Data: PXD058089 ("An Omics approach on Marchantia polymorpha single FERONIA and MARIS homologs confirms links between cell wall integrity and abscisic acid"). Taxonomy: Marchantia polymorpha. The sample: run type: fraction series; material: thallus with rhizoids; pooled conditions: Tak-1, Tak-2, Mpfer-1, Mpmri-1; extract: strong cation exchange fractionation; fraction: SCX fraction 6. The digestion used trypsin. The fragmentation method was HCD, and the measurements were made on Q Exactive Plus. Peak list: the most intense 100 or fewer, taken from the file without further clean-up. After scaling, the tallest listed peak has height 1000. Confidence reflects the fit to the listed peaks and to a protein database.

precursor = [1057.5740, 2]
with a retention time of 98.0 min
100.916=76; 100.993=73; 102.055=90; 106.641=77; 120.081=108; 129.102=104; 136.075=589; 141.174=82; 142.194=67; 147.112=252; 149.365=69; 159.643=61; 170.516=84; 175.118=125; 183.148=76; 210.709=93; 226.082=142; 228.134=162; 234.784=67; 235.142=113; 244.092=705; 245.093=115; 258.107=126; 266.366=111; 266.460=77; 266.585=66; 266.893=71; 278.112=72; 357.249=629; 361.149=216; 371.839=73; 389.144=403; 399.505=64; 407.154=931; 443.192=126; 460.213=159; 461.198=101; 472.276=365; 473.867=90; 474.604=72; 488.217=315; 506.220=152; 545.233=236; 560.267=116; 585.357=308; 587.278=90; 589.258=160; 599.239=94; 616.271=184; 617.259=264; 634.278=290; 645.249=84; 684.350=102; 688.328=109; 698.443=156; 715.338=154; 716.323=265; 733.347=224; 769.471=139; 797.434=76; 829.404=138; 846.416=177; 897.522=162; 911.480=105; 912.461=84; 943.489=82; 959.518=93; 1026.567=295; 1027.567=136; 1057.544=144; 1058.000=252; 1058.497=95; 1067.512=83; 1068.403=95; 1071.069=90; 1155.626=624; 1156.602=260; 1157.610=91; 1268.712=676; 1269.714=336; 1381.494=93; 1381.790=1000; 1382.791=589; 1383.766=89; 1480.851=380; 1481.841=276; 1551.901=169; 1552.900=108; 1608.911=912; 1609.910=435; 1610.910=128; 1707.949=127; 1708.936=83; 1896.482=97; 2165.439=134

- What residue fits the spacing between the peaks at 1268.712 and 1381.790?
  The gap amounts to 113.078; the matching residue is leucine or isoleucine (L/I) at residue mass 113.084.

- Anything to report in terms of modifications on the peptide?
  No modifications to list.

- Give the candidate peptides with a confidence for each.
  1. ENYVGAVLLEEQAILDPIK [near certain]

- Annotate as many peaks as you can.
  102.055 a(1) | 129.102 y(1)-H2O | 136.075 Y immonium | 147.112 y(1) | 226.082 b(2)-H2O | 228.134 internal-VGA | 244.092 b(2) | 245.093 b(2) M+1 | 258.107 internal-EQ | 278.112 internal-NY | 357.249 y(3) | 389.144 b(3)-H2O | 407.154 b(3) | 472.276 y(4) | 488.217 b(4)-H2O | 506.220 b(4) | 545.233 b(5)-H2O | 585.357 y(5) | 616.271 b(6)-H2O | 617.259 b(6)-NH3 | 634.278 b(6) | 698.443 y(6) | 715.338 b(7)-H2O | 716.323 b(7)-NH3 | 733.347 b(7) | 769.471 y(7) | 829.404 b(8)-NH3 | 846.416 b(8) | 897.522 y(8) | 959.518 b(9) | 1026.567 y(9) | 1027.567 y(9) M+1 | 1155.626 y(10) | 1268.712 y(11) | 1269.714 y(11) M+1 | 1381.790 y(12) | 1382.791 y(12) M+1 | 1480.851 y(13) | 1551.901 y(14) | 1552.900 y(14) M+1 | 1608.911 y(15) | 1609.910 y(15) M+1 | 1610.910 y(15) M+2

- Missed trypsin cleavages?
  There are none.

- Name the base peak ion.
  What appears at m/z 1381.790 is y(12), namely the last 12 residues (LLEEQAILDPIK), charge 1+.